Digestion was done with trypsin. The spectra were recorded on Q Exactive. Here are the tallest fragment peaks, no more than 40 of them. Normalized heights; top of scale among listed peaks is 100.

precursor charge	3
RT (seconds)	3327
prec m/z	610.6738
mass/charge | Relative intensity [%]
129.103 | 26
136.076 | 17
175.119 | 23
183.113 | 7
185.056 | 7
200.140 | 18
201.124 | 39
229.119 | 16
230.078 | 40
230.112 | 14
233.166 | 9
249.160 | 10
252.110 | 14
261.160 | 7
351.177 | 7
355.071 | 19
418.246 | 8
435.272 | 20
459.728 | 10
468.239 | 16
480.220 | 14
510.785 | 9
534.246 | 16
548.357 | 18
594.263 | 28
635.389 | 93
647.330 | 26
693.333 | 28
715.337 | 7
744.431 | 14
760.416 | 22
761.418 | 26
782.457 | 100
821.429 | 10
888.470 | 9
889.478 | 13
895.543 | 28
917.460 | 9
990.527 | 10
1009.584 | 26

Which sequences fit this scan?
DNIHNVKNIFSIFLR
Confidence in the match: confident

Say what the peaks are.
- 175.12: y1
- 183.11: internal SI-H2O
- 201.12: internal SI
- 230.08: b2
- 233.17: internal IF-CO
- 252.11: internal HN
- 261.16: internal IF
- 351.18: internal HNV
- 418.25: y3-NH3
- 435.27: y3
- 459.73: b8-NH3++
- 468.24: b8++
- 480.22: b4
- 548.36: y4
- 594.26: b5
- 635.39: y5
- 693.33: b6
- 744.43: y12++
- 782.46: y6
- 821.43: b7
- 895.54: y7
- 917.46: b8-H2O
- 1009.58: y8

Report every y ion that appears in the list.
y1, y3, y4, y5, y6, y7, y8 and y12.

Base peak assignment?
m/z 782.457 represents y6, namely the last 6 residues (FSIFLR), charge 1+.

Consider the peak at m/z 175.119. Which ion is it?
The peak at m/z 175.119 is the ion y1, which here means the last residue (R), charge 1+.

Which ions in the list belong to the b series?
b2, b4, b5, b6, b7 and b8.